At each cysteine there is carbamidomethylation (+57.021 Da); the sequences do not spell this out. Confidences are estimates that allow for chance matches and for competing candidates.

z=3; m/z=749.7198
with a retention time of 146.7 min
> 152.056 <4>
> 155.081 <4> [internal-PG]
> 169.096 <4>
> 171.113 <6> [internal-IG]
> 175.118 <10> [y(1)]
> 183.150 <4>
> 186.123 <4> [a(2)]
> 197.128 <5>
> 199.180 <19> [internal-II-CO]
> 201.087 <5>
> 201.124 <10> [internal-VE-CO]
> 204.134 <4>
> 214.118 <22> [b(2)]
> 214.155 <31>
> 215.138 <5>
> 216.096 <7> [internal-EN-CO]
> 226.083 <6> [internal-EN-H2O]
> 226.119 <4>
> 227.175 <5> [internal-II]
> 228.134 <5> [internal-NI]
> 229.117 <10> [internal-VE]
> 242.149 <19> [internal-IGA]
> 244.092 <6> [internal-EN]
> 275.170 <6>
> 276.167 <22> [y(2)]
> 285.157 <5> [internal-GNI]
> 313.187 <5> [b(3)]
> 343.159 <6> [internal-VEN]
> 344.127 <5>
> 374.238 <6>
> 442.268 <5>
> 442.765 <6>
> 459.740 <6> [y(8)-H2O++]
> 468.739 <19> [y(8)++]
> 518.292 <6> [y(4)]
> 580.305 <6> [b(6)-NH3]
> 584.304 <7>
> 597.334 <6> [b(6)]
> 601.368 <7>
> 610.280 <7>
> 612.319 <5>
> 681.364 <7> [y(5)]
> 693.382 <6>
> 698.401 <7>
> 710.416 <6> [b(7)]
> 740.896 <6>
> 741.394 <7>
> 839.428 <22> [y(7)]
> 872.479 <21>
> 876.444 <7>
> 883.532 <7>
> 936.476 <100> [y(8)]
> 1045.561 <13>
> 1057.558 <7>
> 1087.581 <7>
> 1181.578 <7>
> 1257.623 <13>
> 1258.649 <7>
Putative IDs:
- VNVGNIIGAVENMPGTYLETR (confident)
Molecular formula: C97H159N27O32S | Calculated monoisotopic mass: 2246.1365 Da | Precursor mass error: +0.5 ppm | Bond coverage: 10 of 20 | Precursor neutral mass: 2246.138 Da

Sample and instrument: The study covers Alteromonas macleodii and Ruegeria pomeroyi DSS-3. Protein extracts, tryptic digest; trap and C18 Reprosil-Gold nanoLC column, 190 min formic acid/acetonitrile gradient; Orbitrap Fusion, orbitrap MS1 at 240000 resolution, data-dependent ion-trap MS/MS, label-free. Sample conditions: strain: DSS-3; material: cells; medium: acetate. The peptides come from proteins digested with trypsin. Measurements were performed with Orbitrap Fusion as the instrument.